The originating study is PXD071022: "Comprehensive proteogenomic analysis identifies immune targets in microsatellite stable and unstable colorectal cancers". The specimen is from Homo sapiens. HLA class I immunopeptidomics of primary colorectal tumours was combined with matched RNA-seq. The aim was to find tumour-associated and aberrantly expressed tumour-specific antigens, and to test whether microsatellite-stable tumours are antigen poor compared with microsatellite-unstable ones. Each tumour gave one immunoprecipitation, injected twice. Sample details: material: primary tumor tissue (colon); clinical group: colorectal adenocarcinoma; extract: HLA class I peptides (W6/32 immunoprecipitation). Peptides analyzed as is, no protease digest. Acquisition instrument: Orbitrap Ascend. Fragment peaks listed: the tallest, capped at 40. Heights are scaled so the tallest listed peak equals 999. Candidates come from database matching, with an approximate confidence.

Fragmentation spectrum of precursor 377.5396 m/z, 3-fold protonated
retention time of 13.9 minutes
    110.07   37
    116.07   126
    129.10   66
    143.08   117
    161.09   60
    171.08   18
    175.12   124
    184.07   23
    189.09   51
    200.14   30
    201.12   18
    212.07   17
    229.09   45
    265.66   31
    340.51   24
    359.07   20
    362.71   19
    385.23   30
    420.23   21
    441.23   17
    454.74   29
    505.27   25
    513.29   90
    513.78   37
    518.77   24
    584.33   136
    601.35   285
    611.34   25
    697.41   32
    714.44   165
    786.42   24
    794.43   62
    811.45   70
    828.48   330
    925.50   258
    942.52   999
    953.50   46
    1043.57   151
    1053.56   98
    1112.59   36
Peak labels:
  161.09 a2
  171.08 b2-H2O
  175.12 y1
  189.09 b2
  229.09 int NN
  265.66 y4++
  385.23 y3-NH3
  513.29 y4-NH3
  513.78 y9-NH3++
  584.33 y5-NH3
  601.35 y5
  697.41 y6-NH3
  714.44 y6
  811.45 y7-NH3
  828.48 y7
  925.50 y8-NH3
  942.52 y8
  1043.57 y9
Candidate: STNNIAQARR
Est. probability: 0.99
Elemental formula: C44H79N19O16 | Theoretical neutral mass: 1129.5952 Da | Error: +1.5 ppm | Bond coverage: 7 of 9 | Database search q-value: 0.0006 | Source protein: Guanine nucleotide-binding protein G(I)/G(S)/G(O) subunit gamma-12 (GNG12, Q9UBI6) | Species: Homo sapiens | Observed mass: 1129.597 Da